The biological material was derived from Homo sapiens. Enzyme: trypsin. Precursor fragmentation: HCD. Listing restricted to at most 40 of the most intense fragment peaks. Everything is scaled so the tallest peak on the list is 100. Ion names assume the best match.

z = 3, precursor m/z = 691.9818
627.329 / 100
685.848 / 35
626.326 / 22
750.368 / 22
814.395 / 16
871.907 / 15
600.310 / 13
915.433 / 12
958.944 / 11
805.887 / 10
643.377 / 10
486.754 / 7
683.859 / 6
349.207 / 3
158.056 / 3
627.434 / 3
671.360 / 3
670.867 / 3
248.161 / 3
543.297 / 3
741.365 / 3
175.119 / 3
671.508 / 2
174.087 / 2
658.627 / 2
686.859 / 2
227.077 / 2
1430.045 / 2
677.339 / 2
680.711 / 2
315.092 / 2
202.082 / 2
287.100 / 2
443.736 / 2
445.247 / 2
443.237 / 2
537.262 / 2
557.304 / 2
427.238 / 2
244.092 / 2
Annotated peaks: [(685.848, "y13++"), (750.368, "y14++"), (814.395, "y15++"), (871.907, "y16++"), (600.310, "y11++"), (915.433, "y17++"), (958.944, "y18++"), (805.887, "y15-NH3++"), (486.754, "y9++"), (158.056, "b1"), (543.297, "y10++"), (741.365, "y14-H2O++"), (175.119, "y1"), (227.077, "b2-H2O"), (677.339, "y13-NH3++"), (315.092, "b3-NH3"), (443.736, "y8++ 13C"), (443.237, "y8++"), (244.092, "int DQ")]
Possible sequences:
* (+43.01)-NSSDQEGNNISSSSGHRVR - 0.99
Chemical formula: C78H128N32O35; Theoretical neutral mass: 2072.9220 Da; Precursor error: +0.8 ppm; Explained intensity: 48%; Backbone bonds with an ion: 11 of 18; From protein: MAX gene-associated protein (MGA, Q8IWI9); Position in protein: 275-293; Protein's organism: Homo sapiens; Observed mass: 2072.924 Da